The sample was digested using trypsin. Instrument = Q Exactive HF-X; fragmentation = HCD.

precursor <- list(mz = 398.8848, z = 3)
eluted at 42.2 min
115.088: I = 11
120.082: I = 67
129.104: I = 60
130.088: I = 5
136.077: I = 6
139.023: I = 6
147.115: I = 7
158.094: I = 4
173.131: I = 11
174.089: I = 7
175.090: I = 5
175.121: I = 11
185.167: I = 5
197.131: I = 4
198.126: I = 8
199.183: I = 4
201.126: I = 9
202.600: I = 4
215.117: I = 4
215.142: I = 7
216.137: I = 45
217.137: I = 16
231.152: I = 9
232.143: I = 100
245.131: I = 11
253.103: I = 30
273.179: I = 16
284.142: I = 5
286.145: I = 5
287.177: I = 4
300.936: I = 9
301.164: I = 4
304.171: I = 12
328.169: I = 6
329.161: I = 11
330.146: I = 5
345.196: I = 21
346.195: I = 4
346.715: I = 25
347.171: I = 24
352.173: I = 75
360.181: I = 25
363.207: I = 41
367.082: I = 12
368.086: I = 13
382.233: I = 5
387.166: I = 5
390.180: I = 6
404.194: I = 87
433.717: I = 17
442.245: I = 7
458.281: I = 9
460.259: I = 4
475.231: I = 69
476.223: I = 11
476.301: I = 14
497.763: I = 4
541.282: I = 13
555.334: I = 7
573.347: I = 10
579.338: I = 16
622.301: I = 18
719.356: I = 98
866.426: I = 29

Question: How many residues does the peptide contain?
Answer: Peptide length = 11 residues.

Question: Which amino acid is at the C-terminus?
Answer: Arginine [R].

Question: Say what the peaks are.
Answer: 175.121 y1; 232.143 y2; 347.171 y3; 174.089 y3 2+; 404.194 y4; 202.600 y4 2+; 475.231 y5; 622.301 y6; 719.356 y7; 360.181 y7 2+; 866.426 y8; 433.717 y8 2+; 497.763 y9 2+; 541.282 y10 2+; 201.126 b2; 573.347 b5; 287.177 b5 2+; 158.094 y1-NH3; 215.117 y2-NH3; 329.161 y3-H2O; 330.146 y3-NH3; 387.166 y4-NH3; 458.281 b4-H2O; 555.334 b5-H2O; 173.131 a2; 198.126 int. SK-H2O; 216.137 int. SK; 217.137 int. FP-CO; 245.131 int. FP; 345.196 int. SKF-H2O; 363.207 int. SKF; 460.259 int. SKFP; 120.082 immonium F

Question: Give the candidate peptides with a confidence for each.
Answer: ISKFPFAGN[Deamidated]GR, 99%

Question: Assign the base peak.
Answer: The ion at m/z 232.143 is y2, corresponding to the last 2 residues (GR), charge 1+.

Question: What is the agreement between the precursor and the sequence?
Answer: Using the theoretical m/z of 398.8804, one obtains an error of +11.1 ppm.

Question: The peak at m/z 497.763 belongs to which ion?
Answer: mz=497.763; ion=y9 2+; description=the last 9 residues (KFPFAGNGR), charge 2+